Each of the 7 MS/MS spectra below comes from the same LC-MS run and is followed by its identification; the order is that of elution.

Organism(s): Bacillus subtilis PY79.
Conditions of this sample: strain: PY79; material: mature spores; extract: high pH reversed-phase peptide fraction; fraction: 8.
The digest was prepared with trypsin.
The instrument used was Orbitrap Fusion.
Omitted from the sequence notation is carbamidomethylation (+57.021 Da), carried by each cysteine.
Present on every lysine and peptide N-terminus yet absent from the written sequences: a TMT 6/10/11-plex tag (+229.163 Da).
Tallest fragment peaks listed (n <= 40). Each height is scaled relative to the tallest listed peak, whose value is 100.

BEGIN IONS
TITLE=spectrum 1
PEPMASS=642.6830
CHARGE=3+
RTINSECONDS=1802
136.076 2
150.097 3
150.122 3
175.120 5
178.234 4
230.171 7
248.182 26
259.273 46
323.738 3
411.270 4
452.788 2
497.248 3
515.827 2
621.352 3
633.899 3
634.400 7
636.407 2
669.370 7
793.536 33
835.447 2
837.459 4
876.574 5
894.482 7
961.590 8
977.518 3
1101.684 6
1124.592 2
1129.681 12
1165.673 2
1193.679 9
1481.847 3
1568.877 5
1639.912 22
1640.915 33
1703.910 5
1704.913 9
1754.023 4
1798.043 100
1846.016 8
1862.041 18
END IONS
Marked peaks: 793.536 (a3) | 1129.681 (b7-CH4SO) | 1193.679 (b7) | 961.590 (b5-CH4SO) | 230.171 (intact tag) | 894.482 (y9-CH4SO) | 669.370 (y6-CH4SO) | 175.120 (y1) | 411.270 (b3^2) | 837.459 (y8-CH4SO) | 621.352 (prec-CH4SO^3) | 1165.673 (a7)
Likeliest peptide: SKFM[Oxidation]GPAPM[Oxidation]SQVR
Confidence: good, 90%

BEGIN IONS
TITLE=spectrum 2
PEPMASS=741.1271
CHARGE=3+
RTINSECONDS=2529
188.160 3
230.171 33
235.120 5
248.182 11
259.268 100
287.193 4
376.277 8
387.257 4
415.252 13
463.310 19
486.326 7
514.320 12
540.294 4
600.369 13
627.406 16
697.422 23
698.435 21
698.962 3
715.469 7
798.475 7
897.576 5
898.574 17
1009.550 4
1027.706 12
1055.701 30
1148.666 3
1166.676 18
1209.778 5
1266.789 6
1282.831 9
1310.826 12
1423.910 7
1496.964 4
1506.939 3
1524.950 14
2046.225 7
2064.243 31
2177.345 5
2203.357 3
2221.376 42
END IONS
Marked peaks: 2221.376 (prec) | 230.171 (intact tag) | 1055.701 (b6) | 697.422 (y4) | 463.310 (y2) | 1166.676 (y9) | 627.406 (b4) | 1524.950 (b11) | 600.369 (y3) | 415.252 (b2) | 1310.826 (b9) | 1027.706 (a6) | 514.320 (b3) | 1282.831 (a9) | 376.277 (y1) | 486.326 (a3) | 1423.910 (b10) | 798.475 (y5) | 1209.778 (b8) | 235.120 (internal PH) | 387.257 (a2) | 287.193 (b1) | 1496.964 (a11) | 1506.939 (b11-H2O) | 1148.666 (y9-H2O)
Likeliest peptide: GQVLAKPGTITPHSK
Confidence: firm, 99%

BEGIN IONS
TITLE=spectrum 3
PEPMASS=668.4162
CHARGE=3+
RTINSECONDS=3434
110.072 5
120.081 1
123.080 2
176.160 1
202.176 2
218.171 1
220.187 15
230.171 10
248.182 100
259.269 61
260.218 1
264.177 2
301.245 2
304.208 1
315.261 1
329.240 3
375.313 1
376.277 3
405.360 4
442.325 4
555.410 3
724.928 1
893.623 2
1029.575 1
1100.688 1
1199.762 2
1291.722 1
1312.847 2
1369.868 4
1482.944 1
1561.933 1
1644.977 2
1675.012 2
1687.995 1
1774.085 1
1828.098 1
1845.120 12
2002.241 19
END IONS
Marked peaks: 230.171 (intact tag) | 442.325 (b2) | 376.277 (y1) | 329.240 (b1) | 555.410 (b3) | 301.245 (a1) | 1675.012 (y10) | 1029.575 (b7) | 1561.933 (y9) | 724.928 (y8^2)
Likeliest peptide: VLISEEEIQKK
Confidence: good, 90%

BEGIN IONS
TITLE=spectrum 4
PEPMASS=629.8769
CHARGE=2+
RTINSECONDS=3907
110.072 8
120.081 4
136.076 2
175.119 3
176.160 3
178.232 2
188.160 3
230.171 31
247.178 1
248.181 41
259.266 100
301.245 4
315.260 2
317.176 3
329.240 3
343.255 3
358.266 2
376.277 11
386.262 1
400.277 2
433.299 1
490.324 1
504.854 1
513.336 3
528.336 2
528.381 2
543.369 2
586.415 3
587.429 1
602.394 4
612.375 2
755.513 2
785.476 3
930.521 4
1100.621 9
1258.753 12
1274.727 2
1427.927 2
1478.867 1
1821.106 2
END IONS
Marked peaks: 230.171 (intact tag) | 1258.753 (prec) | 930.521 (y9) | 301.245 (a1) | 329.240 (b1) | 175.119 (y1) | 785.476 (b7) | 528.336 (b4) | 400.277 (b2)
Likeliest peptide: VAGAVTGLWR
Confidence: good, 90%

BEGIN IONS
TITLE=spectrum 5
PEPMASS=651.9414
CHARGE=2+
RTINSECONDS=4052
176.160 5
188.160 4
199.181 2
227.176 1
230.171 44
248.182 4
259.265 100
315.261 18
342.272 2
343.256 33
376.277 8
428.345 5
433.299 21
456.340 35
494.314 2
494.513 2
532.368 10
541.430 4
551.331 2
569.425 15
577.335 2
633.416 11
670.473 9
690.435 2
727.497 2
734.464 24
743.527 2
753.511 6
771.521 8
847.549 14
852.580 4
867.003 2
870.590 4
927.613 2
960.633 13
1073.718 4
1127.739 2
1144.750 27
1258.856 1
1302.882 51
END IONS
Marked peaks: 1302.882 (prec) | 230.171 (intact tag) | 456.340 (b2) | 343.256 (b1) | 734.464 (y5) | 433.299 (y2) | 315.261 (a1) | 569.425 (b3) | 847.549 (y6) | 960.633 (y7) | 633.416 (y4) | 532.368 (y3) | 670.473 (b4) | 771.521 (b5) | 376.277 (y1) | 753.511 (b5-H2O) | 428.345 (a2) | 852.580 (b6-H2O) | 870.590 (b6) | 541.430 (a3) | 927.613 (b7) | 199.181 (internal LI-CO) | 743.527 (a5) | 227.176 (internal LI)
Likeliest peptide: LLITTVGK
Confidence: firm, 99%

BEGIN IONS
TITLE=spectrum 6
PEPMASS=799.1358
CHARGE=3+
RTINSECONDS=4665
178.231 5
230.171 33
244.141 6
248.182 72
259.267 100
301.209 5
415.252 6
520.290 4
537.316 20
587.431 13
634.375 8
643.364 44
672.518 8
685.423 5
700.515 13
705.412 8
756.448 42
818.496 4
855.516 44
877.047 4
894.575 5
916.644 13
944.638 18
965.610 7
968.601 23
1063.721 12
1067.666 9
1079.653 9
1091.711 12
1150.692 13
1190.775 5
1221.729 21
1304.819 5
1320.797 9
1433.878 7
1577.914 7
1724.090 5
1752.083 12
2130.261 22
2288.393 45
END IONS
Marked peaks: 230.171 (intact tag) | 944.638 (b4) | 587.431 (b1) | 916.644 (a4) | 700.515 (b2) | 1091.711 (b5) | 634.375 (y4) | 672.518 (a2) | 705.412 (y5) | 1577.914 (b11) | 1190.775 (b6) | 1304.819 (b8) | 818.496 (y6)
Likeliest peptide: KIPFFVGGSADLAGSNK
Confidence: good, 90%

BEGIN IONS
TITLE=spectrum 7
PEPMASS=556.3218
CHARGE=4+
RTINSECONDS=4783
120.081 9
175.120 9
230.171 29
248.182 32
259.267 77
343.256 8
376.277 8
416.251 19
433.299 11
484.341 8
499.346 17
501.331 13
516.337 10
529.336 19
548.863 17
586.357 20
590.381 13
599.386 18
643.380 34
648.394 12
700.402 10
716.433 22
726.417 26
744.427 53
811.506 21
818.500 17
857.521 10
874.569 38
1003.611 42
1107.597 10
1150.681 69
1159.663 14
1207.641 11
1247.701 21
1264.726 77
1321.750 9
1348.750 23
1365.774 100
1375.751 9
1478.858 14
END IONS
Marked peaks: 1365.774 (y9) | 1264.726 (y8) | 1150.681 (y7) | 744.427 (b5) | 1003.611 (y6) | 874.569 (y5) | 643.380 (b4) | 230.171 (intact tag) | 726.417 (b5-H2O) | 1348.750 (y9-NH3) | 716.433 (a5) | 1247.701 (y8-NH3) | 586.357 (b3) | 529.336 (b2) | 416.251 (b1) | 1478.858 (y10) | 120.081 (Imm-F) | 175.120 (y1)
Likeliest peptide: WLGGTLTNFETIQKR
Confidence: firm, 99%